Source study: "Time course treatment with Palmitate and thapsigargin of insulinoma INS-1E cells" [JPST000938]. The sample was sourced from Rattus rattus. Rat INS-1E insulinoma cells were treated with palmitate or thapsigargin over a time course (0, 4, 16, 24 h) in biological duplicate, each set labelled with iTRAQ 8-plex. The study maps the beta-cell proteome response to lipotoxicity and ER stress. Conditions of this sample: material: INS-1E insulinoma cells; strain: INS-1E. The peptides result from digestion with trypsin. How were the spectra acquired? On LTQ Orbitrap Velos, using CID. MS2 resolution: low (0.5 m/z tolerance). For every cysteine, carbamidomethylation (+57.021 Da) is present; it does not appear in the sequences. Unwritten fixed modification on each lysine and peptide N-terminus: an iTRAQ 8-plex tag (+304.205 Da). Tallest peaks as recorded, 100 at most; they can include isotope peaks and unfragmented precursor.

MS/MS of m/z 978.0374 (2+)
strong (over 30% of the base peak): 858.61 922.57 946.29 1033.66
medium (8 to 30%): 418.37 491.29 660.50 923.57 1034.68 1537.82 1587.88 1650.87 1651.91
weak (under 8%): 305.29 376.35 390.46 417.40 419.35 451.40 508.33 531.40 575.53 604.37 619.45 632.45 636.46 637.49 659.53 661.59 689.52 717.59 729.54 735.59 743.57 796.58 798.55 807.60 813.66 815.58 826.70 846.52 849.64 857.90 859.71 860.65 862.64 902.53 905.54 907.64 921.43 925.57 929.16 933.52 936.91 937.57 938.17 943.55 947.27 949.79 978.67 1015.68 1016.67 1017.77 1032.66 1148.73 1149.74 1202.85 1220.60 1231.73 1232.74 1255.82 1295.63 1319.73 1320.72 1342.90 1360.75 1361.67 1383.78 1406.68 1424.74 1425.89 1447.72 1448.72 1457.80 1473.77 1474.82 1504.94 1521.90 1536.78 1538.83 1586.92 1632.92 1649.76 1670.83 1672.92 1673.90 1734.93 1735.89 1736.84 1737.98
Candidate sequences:
#1 ILEM(ox)DPSNVQGK, near certain, 99%
Precursor mass error: -2.7 ppm
Matched intensity: 47%
Backbone bonds with an ion: 10 of 11
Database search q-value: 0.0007
Protein match: Protein O-mannosyl-transferase TMTC3 (Tmtc3, A6IG92)
Position in protein: 768-779
Fragment annotation: 1033.66 y7, 922.57 b5, 1034.68 y7 isotope, 418.37 b1, 923.57 b5 isotope, 491.29 y2-NH3, 1537.82 y11, 660.50 b3, 531.40 b2, 1319.73 b9, 1538.83 y11 isotope, 717.59 y4-H2O, 1447.72 b10, 807.60 b4, 1148.73 y8, 1016.67 y7-NH3, 1295.63 y9, 1320.72 b9 isotope, 619.45 y3-NH3, 1424.74 y10, 451.40 y1, 1015.68 y7-H2O, 636.46 y3, 1448.72 b10 isotope, 632.45 a3, 1220.60 b8, 849.64 y5, 1017.77 y7-NH3 isotope, 1504.94 b11, 661.59 b3 isotope, 419.35 b1 isotope, 735.59 y4, 1425.89 y10 isotope, 1149.74 y8 isotope, 637.49 y3 isotope